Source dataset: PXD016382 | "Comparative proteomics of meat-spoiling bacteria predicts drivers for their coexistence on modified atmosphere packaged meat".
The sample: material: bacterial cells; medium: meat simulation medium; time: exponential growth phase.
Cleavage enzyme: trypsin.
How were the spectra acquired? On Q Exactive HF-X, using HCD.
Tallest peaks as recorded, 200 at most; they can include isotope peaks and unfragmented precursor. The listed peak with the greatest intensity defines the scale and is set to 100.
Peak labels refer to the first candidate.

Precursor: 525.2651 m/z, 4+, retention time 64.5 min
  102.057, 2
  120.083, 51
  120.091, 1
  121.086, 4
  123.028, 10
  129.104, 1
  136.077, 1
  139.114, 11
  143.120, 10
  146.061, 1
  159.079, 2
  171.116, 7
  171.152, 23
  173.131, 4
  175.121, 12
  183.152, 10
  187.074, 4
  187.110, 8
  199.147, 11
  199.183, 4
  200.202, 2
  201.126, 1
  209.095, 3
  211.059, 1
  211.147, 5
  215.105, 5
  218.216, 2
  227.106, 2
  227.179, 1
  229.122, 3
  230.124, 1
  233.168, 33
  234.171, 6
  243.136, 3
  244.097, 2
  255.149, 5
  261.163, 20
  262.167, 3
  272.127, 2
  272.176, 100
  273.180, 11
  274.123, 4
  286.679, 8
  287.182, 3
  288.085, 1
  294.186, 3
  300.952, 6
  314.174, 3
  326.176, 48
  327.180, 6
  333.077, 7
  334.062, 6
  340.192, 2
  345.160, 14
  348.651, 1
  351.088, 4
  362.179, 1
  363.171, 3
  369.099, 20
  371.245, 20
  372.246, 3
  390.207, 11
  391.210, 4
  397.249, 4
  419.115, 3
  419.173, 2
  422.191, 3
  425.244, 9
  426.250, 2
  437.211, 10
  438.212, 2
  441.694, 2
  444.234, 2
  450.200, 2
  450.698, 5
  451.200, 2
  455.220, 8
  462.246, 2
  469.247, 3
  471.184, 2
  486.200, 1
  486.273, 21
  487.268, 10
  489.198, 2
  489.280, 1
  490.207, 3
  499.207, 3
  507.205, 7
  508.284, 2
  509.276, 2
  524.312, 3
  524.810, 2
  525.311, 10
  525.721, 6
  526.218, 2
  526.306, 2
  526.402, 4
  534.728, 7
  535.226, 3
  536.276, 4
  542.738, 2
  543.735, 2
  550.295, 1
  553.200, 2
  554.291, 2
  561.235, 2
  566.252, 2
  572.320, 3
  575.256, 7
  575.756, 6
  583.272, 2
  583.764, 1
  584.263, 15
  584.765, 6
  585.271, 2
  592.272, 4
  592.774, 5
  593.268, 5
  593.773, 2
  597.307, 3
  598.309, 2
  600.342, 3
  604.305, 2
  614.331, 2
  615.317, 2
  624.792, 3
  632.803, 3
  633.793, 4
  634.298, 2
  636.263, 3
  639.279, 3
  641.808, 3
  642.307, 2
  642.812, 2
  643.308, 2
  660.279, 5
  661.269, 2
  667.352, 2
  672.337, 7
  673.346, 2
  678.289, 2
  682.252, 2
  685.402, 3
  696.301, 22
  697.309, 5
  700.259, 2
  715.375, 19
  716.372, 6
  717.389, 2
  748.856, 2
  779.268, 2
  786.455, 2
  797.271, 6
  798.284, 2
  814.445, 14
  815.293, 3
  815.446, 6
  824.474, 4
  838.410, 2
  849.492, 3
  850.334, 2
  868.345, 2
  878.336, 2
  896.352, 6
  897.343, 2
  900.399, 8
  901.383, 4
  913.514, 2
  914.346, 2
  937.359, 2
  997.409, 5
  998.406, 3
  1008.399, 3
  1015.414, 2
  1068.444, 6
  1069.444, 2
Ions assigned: 102.057 immonium E, 120.083 immonium F, 121.086 immonium F 13C, 143.120 internal VA-CO, 159.079 internal AD-CO, 171.116 internal VA, 171.152 internal VV-CO, 175.121 y1, 183.152 internal PI-CO, 187.074 internal AD, 187.110 internal DV-CO, 199.147 internal VV, 201.126 internal ID-CO, 209.095 internal EP-H2O, 211.147 internal PI, 215.105 internal DV, 227.106 internal EP, 229.122 internal ID, 233.168 a2, 234.171 a2 13C, 243.136 internal LE, 244.097 internal ADG, 255.149 y2-NH3, 261.163 b2, 262.167 b2 13C, 272.176 y2, 273.180 y2 13C, 314.174 internal DVV, 326.176 internal PID, 327.180 internal PID 13C, 340.192 internal LEP, 348.651 y6++, 371.245 y3, 372.246 y3 13C, 390.207 b3, 391.210 b3 13C, 422.191 y7++, 425.244 internal PIDV, 426.250 internal PIDV 13C, 441.694 y8-H2O++, 450.698 y8++, 451.200 y8++ 13C, 455.220 internal EPID, 469.247 b4-H2O, 486.273 y4, 499.207 y9-H2O++, 524.312 internal PIDVV, 534.728 y10-H2O++, 535.226 y10-H2O++ 13C, 543.735 y10++, 584.263 y11-H2O++, 584.765 y11-H2O++ 13C, 585.271 y11-H2O++ 13C2, 593.268 y11++, 593.773 y11++ 13C, 600.342 b5, 633.793 y12-H2O++, 634.298 y12-H2O++ 13C, 639.279 y5, 678.289 y6-H2O, 696.301 y6, 697.309 y6 13C, 715.375 b6, 716.372 b6 13C, 786.455 a7, 814.445 b7, 815.446 b7 13C, 900.399 y8, 913.514 b8, 997.409 y9-H2O, 998.406 y9-H2O 13C, 1015.414 y9, 1068.444 y10-H2O, 1069.444 y10-H2O 13C
Best match: FLEPIDVVVADGFGEDVPR with an aluminium ion in place of three protons (+23.958 Da) (unlocalised) 0.90
Protein match: Phosphoglycerate kinase (pgk, A0A1D2KJJ8); Protein positions: 260-278; Protein's organism: Brochothrix thermosphacta; Precursor neutral mass: 2097.031 Da